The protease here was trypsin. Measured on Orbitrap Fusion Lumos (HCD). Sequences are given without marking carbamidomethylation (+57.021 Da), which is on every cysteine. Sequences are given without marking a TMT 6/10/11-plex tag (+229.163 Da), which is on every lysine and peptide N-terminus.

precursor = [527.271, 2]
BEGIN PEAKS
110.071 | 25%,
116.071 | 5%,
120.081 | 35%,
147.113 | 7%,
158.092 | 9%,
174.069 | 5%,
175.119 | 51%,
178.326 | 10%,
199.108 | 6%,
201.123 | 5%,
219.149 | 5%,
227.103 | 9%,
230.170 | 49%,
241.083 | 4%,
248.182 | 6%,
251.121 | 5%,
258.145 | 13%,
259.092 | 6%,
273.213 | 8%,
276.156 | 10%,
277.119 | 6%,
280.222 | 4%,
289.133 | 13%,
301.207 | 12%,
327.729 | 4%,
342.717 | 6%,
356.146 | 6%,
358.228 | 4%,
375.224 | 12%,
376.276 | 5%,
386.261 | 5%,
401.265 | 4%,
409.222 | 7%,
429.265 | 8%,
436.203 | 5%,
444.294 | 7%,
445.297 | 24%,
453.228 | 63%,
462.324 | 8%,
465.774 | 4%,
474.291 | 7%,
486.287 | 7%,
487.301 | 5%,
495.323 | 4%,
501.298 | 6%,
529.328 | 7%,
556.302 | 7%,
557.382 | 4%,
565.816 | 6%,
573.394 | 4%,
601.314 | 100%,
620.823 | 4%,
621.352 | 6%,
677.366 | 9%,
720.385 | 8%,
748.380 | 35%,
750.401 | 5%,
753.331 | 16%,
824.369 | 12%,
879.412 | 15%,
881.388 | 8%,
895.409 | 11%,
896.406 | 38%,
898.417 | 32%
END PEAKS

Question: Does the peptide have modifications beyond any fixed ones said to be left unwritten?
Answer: None.

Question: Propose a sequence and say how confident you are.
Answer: AGAGDFMR (confidence 99%)

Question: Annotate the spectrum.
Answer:
175.119,y1
453.228,y3
753.331,y7
301.207,b1
358.228,b2
429.265,b3
486.287,b4
601.314,b5
748.380,b6
158.092,y1-NH3
289.133,y2-NH3
436.203,y3-NH3
273.213,a1
720.385,a6
120.081,immonium F
230.170,intact tag

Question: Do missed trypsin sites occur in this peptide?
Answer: There are none.

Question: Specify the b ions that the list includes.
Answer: b1, b2, b3, b4, b5 and b6.

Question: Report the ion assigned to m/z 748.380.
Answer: The ion observed at m/z 748.380 is b6. It represents the first 6 residues (AGAGDF), charge 1+.